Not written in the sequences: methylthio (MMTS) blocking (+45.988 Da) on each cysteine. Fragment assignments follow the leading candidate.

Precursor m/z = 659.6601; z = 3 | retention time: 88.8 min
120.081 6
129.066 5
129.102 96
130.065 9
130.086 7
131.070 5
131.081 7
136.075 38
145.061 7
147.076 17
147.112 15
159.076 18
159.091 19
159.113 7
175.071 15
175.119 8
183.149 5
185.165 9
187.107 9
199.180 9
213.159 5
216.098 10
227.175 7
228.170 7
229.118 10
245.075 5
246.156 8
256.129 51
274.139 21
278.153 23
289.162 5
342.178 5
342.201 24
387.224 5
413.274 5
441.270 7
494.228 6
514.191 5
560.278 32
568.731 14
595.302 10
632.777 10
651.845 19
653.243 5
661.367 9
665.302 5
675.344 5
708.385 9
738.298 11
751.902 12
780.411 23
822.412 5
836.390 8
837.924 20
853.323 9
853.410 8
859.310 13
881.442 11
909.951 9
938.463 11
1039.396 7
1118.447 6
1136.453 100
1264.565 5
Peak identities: 175.119 y1; 289.162 y2; 595.302 y9(2+); 651.845 y10(2+); 708.385 y11(2+); 751.902 y12(2+); 780.411 y13(2+); 837.924 y14(2+); 881.442 y15(2+); 909.951 y16(2+); 938.463 y17(2+); 159.076 b2; 216.098 b3; 836.390 b16-NH3(2+); 131.081 a2; 120.081 immonium F
Best candidate: TGGSN[+0.9840]GSILFELERPENR
Assignment confidence: 0.99
Competing matches: none in contention
Molecular formula: C83H133N25O31
Calculated mass: 1975.9599 Da
Intensity explained: 21%
Backbone bonds with an ion: 11 of 17
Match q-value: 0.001

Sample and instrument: The biological material was derived from Marchantia polymorpha. Proteins were cut into peptides with trypsin. Acquisition: HCD on Orbitrap Exploris 480.